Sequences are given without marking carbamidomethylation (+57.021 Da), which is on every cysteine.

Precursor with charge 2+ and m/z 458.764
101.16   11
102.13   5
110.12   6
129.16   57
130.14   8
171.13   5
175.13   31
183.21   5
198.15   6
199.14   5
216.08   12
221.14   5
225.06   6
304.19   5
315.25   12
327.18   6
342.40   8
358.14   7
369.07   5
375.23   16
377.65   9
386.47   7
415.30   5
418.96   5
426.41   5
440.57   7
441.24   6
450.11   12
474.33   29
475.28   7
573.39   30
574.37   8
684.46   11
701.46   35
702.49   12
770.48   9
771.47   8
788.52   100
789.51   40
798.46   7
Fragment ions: {"101.16": "a(1)", "175.13": "y(1)", "198.15": "b(2)-H2O", "216.08": "b(2)", "304.19": "y(2)", "327.18": "b(3)-NH3", "358.14": "y(3)-NH3", "375.23": "y(3)", "415.30": "a(4)", "426.41": "b(4)-NH3", "450.11": "precursor-H2O++", "474.33": "y(4)", "475.28": "y(4) isotope", "573.39": "y(5)", "574.37": "y(5) isotope", "684.46": "y(6)-NH3", "701.46": "y(6)", "702.49": "y(6) isotope", "770.48": "y(7)-H2O", "788.52": "y(7)", "789.51": "y(7) isotope"}
Candidate: KSQVVAER
Match confidence: very high, 99%
Modified residues: none
Molecular formula: C38H69N13O13
Intensity explained: 70%
Bonds covered: 7 of 7
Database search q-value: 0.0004
Taxon: Mus musculus
Order not fixed by the main ion series: none

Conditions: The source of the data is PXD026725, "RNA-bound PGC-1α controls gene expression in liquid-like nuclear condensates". Sample source (organism): Mus musculus. Protein cleavage by trypsin. Expect fragment mass errors of up to 0.5 m/z.